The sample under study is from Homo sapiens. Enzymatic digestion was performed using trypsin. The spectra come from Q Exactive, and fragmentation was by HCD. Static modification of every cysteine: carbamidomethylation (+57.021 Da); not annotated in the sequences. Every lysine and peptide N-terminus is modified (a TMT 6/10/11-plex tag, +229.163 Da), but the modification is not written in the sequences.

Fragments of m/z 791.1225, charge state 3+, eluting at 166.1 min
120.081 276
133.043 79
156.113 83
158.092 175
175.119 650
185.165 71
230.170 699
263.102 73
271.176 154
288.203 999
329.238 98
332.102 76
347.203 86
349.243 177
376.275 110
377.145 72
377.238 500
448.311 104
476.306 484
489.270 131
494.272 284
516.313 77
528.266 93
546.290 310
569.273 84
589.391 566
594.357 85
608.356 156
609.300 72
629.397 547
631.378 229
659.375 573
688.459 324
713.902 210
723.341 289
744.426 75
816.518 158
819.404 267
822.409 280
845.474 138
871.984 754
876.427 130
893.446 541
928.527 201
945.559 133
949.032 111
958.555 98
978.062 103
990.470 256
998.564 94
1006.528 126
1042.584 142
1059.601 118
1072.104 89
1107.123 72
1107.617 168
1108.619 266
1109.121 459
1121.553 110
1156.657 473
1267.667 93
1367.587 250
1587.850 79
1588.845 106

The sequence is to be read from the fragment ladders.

A precursor at m/z 791.1225 with charge 3+ means a neutral mass of 2370.346 Da.

y series from the C-terminal end, starting value H2O + H+ (19.018):
y1 175.119: +156.101 = R
y2 288.203: +113.084 = L/I
y4 516.313: +228.110 = tentatively D + L/I, or E + V, or M + P, order unknown
y5 629.397: +113.084 = L/I
y6 744.426: +115.029 = D
y7 845.474: +101.048 = T
y8 958.555: +113.081 = L/I
y10 1156.657: +198.102 = tentatively P + T, order unknown
Step from the final y ion to the whole peptide (MH+): 1214.70 = residues left unassigned

b ladder from the N-terminus, baseline proton = 1.007:
b1 377.238: +376.231 = F with the terminal +229.16
b2 476.306: +99.068 = V
b3 589.391: +113.085 = L/I
b4 688.459: +99.068 = V
b5 816.518: +128.059 = Q
b6 945.559: +129.041 = E
b7 1059.601: +114.042 = N

Joining the ladders at b 1059.601 and y 1156.657: 156.10 = R

Result: FVLVQENR[198.102]LTDL[228.110]LR, incomplete where a mass is shown. Any L could be I.

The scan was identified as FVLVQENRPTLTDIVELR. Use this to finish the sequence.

Gap 198.102 -> PT (198.100)
Gap 228.110 -> VE (228.111)
Total: 2370.347 Da calculated, 2370.346 Da from the precursor.

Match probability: 99%
Fragment matches: 175.119 = y1 | 288.203 = y2 | 516.313 = y4 | 629.397 = y5 | 744.426 = y6 | 845.474 = y7 | 958.555 = y8 | 1156.657 = y10 | 713.902 = y12^2+ | 377.238 = b1 | 476.306 = b2 | 589.391 = b3 | 688.459 = b4 | 816.518 = b5 | 945.559 = b6 | 1059.601 = b7 | 608.356 = b8^2+ | 871.984 = b13^2+ | 928.527 = b14^2+ | 978.062 = b15^2+ | 1042.584 = b16^2+ | 158.092 = y1-NH3 | 271.176 = y2-NH3 | 349.243 = a1 | 448.311 = a2 | 528.266 = int PTLTD | 120.081 = immonium F | 230.170 = whole tag
Likely interfering peptide: VCGLCGNFDDIAVNDFATR, 3+, precursor 791.71. Ions: 347.203 = y3 | 489.270 = b2 | 494.272 = y4 | 546.290 = b3 | 609.300 = y5 | 659.375 = b4 | 723.341 = y6 | 819.404 = b5 | 822.409 = y7 | 876.427 = b6 | 893.446 = y8 | 990.470 = b7 | 1006.528 = y9 | 1121.553 = y10 | 1367.587 = b10